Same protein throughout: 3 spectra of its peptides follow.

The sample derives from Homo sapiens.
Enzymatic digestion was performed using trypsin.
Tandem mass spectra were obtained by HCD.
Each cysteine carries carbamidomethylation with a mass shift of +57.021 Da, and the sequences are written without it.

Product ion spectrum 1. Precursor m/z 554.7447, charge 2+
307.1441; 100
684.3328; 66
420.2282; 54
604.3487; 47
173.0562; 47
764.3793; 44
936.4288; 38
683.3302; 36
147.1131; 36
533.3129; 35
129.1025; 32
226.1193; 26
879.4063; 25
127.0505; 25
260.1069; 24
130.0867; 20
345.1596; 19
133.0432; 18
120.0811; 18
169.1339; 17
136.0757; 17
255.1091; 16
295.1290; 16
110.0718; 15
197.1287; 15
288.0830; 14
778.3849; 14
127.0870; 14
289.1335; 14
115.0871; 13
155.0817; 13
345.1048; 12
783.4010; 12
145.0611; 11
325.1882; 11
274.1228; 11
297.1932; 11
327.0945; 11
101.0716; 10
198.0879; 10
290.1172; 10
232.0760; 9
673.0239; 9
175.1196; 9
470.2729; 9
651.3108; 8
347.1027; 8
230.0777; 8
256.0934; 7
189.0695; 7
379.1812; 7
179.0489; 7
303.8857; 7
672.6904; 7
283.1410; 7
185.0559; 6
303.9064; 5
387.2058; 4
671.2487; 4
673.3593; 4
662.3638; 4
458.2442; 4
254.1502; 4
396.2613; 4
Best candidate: GN[+0.9840]GDCALLCK (confidence 99%)
Fragment ions:
- y_1-H2O, 129.1025
- y_1-NH3, 130.0867
- Imm-C(cam), 133.0432
- a_2, 145.0611
- y_1, 147.1131
- b_2, 173.0562
- b_3, 230.0777
- CA internal, 232.0760
- LC internal, 274.1228
- N[+0.9840]GD internal, 288.0830
- y_2-H2O, 289.1335
- y_2-NH3, 290.1172
- y_2, 307.1441
- b_4-H2O, 327.0945
- b_4, 345.1048
- CAL internal, 345.1596
- DCA internal, 347.1027
- LLC internal, 387.2058
- y_3, 420.2282
- CALL internal, 458.2442
- y_4, 533.3129
- y_5, 604.3487
- b_7-H2O, 671.2487
- y_6, 764.3793
- y_7, 879.4063
- y_8, 936.4288

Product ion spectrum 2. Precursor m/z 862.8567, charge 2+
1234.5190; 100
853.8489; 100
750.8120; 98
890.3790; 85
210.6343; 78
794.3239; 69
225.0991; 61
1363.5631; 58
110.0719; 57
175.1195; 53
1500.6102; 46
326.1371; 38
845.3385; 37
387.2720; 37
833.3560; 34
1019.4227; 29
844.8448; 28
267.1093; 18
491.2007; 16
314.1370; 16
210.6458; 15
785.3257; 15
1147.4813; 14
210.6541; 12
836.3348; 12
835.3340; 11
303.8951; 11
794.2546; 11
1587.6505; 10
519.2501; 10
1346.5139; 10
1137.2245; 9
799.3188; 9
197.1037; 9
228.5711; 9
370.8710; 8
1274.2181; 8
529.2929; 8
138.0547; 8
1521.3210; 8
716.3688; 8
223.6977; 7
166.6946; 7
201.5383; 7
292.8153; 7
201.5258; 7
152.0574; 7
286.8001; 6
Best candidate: HSHESQEGPCGTQDR (confidence 99%)
Fragment ions:
- Imm-H, 110.0719
- y_1, 175.1195
- a_2, 197.1037
- b_2, 225.0991
- HE internal, 267.1093
- b_4, 491.2007
- y_4, 519.2501
- y_13 2+, 750.8120
- y_14-H2O 2+, 785.3257
- y_14 2+, 794.3239
- y_7, 833.3560
- b_7, 835.3340
- b_7 13C, 836.3348
- precursor-H2O 2+, 853.8489
- y_8, 890.3790
- y_9, 1019.4227
- y_10, 1147.4813
- y_11, 1234.5190
- y_12, 1363.5631
- y_13, 1500.6102
- y_14, 1587.6505

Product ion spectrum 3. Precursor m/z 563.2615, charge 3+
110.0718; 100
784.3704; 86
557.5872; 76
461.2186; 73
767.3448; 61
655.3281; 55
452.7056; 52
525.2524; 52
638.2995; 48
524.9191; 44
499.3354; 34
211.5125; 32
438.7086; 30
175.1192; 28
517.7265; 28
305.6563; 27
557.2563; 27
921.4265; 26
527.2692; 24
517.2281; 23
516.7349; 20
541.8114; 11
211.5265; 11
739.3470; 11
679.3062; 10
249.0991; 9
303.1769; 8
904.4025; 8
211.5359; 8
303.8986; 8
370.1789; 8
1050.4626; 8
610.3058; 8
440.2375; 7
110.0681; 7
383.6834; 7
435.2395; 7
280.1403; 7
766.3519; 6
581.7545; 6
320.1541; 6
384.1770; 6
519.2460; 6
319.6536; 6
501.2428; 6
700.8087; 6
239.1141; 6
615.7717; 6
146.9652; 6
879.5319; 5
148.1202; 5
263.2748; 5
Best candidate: DRQTHEHEQSHQR (confidence 99%)
Fragment ions:
- Imm-H, 110.0718
- y_1, 175.1192
- TH internal, 239.1141
- y_2, 303.1769
- b_5 2+, 319.6536
- y_6-H2O 2+, 383.6834
- b_6 2+, 384.1770
- y_3, 440.2375
- b_7 2+, 452.7056
- y_7 2+, 461.2186
- b_4, 501.2428
- y_8-H2O 2+, 516.7349
- b_8 2+, 517.2281
- b_8 2+ 13C, 517.7265
- y_12 3+, 524.9191
- y_12 3+ 13C, 525.2524
- y_4, 527.2692
- precursor-H2O 3+, 557.2563
- precursor-NH3 3+, 557.5872
- a_5, 610.3058
- b_10-H2O 2+, 615.7717
- b_5, 638.2995
- y_5, 655.3281
- a_6, 739.3470
- b_6, 767.3448
- y_6, 784.3704
- b_7, 904.4025
- y_7, 921.4265

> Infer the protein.
Repetin (RPTN, Q6XPR3).

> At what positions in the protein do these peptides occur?
GNGDCALLCK (21-30), HSHESQEGPCGTQDR (717-731), DRQTHEHEQSHQR (744-756).

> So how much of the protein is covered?
Covered residues: 38/784 (5%).